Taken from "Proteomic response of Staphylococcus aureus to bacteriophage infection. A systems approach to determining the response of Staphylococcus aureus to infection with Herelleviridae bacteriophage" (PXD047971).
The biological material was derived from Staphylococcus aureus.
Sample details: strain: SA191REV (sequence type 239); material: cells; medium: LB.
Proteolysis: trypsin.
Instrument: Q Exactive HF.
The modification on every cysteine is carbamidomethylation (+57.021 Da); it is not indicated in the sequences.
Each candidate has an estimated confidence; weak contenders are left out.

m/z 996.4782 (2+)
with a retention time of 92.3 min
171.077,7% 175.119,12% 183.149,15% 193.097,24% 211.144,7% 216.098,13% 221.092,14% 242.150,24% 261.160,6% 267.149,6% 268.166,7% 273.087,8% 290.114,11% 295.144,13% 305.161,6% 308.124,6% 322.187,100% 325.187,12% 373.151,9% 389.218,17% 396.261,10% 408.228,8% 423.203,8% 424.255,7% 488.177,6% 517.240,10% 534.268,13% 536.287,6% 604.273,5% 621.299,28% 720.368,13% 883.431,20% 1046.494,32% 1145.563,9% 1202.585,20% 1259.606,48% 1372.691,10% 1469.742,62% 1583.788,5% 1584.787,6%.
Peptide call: GYSTNPLGGVYYVSPDFR
Confidence: almost certain, 99%
Calculated mass: 1990.9425 Da; Matched intensity: 80%; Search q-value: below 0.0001; Order not shown by the fragments: G1-Y2, P15-D16
Ions assigned: [(175.119, "y1+"), (322.187, "y2+"), (534.268, "y4+"), (621.299, "y5+"), (720.368, "y6+"), (883.431, "y7+"), (1046.494, "y8+"), (1145.563, "y9+"), (1202.585, "y10+"), (1259.606, "y11+"), (1372.691, "y12+"), (1469.742, "y13+"), (1583.788, "y14+"), (221.092, "b2+"), (308.124, "b3+"), (305.161, "y2-NH3+"), (517.240, "y4-NH3+"), (604.273, "y5-NH3+"), (290.114, "b3-H2O+"), (193.097, "a2+"), (183.149, "PL-CO internal"), (211.144, "PL internal"), (216.098, "TN internal"), (268.166, "PLG internal"), (325.187, "NPL internal"), (424.255, "PLGGV internal"), (1584.787, "y14+ 13C")]